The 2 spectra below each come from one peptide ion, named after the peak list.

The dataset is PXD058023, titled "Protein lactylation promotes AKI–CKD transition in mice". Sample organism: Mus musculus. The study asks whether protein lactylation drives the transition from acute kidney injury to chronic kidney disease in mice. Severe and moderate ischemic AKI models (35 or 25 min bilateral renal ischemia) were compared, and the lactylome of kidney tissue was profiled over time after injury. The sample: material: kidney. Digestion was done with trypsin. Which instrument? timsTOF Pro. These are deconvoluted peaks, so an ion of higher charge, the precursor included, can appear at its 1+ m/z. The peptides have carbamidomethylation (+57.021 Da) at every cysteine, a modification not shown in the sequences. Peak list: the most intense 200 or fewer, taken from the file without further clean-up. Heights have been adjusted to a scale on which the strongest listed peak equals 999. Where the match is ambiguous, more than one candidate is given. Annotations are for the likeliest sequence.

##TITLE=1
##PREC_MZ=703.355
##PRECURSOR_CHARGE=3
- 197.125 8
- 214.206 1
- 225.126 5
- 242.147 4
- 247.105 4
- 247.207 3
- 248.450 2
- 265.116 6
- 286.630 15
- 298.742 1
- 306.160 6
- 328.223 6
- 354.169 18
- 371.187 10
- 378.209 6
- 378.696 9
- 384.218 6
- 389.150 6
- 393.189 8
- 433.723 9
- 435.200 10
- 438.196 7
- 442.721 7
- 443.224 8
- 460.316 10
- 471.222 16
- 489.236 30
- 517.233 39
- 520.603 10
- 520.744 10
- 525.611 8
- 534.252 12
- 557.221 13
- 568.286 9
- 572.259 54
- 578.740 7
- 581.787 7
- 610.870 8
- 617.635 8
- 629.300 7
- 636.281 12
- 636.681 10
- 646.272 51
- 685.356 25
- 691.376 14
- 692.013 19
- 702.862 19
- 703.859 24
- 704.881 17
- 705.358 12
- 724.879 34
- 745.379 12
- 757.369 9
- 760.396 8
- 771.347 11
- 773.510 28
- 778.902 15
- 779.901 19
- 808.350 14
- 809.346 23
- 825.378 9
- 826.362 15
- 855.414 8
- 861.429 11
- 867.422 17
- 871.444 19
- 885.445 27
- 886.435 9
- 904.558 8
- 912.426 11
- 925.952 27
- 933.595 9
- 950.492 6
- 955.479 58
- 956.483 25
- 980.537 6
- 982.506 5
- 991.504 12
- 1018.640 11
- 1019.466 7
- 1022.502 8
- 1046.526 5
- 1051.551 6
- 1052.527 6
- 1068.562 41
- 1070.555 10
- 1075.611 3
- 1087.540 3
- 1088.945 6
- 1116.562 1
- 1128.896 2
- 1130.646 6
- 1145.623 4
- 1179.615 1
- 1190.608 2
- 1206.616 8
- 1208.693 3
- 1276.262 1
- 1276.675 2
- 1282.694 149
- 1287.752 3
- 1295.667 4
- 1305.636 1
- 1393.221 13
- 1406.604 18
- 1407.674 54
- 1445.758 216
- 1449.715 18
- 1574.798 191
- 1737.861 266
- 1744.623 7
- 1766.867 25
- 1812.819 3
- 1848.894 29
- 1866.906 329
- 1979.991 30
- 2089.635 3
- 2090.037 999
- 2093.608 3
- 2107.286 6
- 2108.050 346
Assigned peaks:
306.160	y2 +MR
435.200	y3 +E
572.259	y4 +H
286.630	y4++
378.696	y6++ +AL
442.721	y7++ +Q
955.479	y8 +A
1068.562	y9 +L
1282.694	y10 +K[hydroxyisobutyryl]
1445.758	y11 +Y
1574.798	y12 +E
1737.861	y13 +Y
1866.906	y14 +E
1979.991	y15 +I
242.147	b2 +QI
534.252	b4 +EY
826.362	b6 +EY
520.744	b7++ +K[hydroxyisobutyryl]
867.422	y7-NH3
433.723	y7-H2O++
778.902	y12-H2O++
1848.894	y14-H2O
225.126	b2-NH3
354.169	b3-NH3
517.233	b4-NH3
646.272	b5-NH3
808.350	b6-H2O
568.286	b8-H2O++
1206.616	b9-H2O
760.396	b12-NH3++
2108.050	parent
328.223	int(K[hydroxyisobutyryl]L)
956.483	y8 isotope
What it could be:
#1 QIEYEYK[hydroxyisobutyryl]LAQALHEMR - strong, 90%
Theoretical neutral mass: 2107.0408 Da; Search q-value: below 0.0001

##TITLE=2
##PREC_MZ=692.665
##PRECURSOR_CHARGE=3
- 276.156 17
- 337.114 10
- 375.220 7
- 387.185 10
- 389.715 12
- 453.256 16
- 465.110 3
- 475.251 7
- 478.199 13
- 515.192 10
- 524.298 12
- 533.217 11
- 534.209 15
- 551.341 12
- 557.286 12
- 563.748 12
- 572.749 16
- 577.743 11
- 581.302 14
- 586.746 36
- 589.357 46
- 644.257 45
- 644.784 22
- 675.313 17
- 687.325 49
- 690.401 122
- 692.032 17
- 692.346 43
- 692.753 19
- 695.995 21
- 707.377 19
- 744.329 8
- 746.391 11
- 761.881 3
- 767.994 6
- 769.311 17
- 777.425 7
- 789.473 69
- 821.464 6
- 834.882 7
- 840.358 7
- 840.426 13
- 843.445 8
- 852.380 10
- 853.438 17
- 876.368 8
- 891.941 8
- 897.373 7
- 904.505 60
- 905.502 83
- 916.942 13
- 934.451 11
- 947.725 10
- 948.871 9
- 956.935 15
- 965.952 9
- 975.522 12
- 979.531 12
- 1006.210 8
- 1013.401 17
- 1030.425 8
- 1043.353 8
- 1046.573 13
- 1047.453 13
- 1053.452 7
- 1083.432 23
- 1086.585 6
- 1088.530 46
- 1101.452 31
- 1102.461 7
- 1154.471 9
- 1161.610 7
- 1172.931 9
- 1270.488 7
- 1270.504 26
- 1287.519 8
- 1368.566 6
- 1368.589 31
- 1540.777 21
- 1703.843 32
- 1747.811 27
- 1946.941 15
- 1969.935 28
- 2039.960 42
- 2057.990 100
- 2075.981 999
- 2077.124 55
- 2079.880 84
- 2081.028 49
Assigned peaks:
276.156	y2 +EK
375.220	y3 +V
589.357	y4 +K[hydroxyisobutyryl]
690.401	y5 +T
789.473	y6 +V
904.505	y7 +D
975.522	y8 +A
1046.573	y9 +A
1161.610	y10 +D
581.302	y10++
1540.777	y13 +EHL
1703.843	y14 +Y
1946.941	y16 +DQ
1030.425	b8
1101.452	b9 +A
586.746	b10++ +A
1287.519	b11 +D
644.257	b11++
744.329	b13++ +VT
761.881	y13-H2O++
897.373	b7-H2O
1013.401	b8-NH3
1083.432	b9-H2O
1154.471	b10-H2O
577.743	b10-H2O++
1270.504	b11-NH3
1368.589	b12-H2O
956.935	b16-NH3++
2075.981	parent
387.185	int(ADVT)
1102.461	b9 isotope
What it could be:
#1 EDQYEHLDAADVTK[hydroxyisobutyryl]VEK - strong, 90%
Theoretical neutral mass: 2074.9695 Da; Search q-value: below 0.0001